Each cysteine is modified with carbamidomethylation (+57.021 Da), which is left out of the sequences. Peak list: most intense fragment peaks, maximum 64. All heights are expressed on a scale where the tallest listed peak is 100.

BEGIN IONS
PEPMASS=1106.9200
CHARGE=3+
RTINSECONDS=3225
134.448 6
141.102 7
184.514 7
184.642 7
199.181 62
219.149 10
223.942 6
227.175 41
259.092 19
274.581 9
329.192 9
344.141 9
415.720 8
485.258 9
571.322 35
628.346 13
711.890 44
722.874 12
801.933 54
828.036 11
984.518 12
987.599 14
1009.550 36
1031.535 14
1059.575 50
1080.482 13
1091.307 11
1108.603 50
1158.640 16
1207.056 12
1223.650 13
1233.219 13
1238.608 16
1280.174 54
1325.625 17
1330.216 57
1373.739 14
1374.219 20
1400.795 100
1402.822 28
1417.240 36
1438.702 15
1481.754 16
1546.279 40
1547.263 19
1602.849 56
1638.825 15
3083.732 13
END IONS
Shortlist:
1) LIEESSVDEVVVTNTVPHEVQKLQCPKIK [60%]
2) LLGIHHDAVIFLAEQLPGAQRCQHYKFR at M+1 [10%]
Observed mass: 3317.738 Da
Fragment annotation for the leading candidate:
199.181 a2
227.175 b2
1374.219 y24^2+
1031.535 y27^3+
628.346 y5-17
485.258 b4

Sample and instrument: Sample source (organism): Homo sapiens. Digestion was done with trypsin. Spectra were acquired by HCD fragmentation.